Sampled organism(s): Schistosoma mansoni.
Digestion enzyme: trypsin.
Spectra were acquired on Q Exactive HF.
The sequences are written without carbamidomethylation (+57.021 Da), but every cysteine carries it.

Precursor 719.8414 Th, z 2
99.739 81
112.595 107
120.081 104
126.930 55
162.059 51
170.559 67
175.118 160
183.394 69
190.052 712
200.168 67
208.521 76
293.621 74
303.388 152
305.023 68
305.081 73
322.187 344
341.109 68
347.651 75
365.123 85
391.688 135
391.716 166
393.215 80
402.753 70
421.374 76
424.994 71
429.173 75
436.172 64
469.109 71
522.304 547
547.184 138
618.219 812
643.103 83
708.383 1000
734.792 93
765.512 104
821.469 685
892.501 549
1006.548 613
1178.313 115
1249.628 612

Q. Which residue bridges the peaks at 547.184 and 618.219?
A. The distance between the peaks is 71.035, which fits the residue mass of alanine (A), 71.037.

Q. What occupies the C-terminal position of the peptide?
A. R, arginine.

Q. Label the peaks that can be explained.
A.
- 175.118: y1
- 322.187: y2
- 522.304: y4
- 708.383: y5
- 821.469: y6
- 892.501: y7
- 1006.548: y8
- 1249.628: y10
- 190.052: b1
- 305.081: b2
- 547.184: b4
- 618.219: b5
- 162.059: a1
- 429.173: internal-DQNA
- 120.081: imm(F)

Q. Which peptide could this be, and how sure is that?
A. (ac)-M(ox)DQNALWSIFR
Probability correct: 0.99
Next best: none close

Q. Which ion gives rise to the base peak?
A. m/z 708.383 corresponds to y5, i.e. the last 5 residues (WSIFR), charge 1+.

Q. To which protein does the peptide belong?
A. Programmed cell death protein, putative (G4LZ74), residues 1 to 11.

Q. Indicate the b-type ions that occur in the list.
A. b1, b2, b4 and b5.

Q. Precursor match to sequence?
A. Expected m/z 719.8428; deviation -2.0 ppm.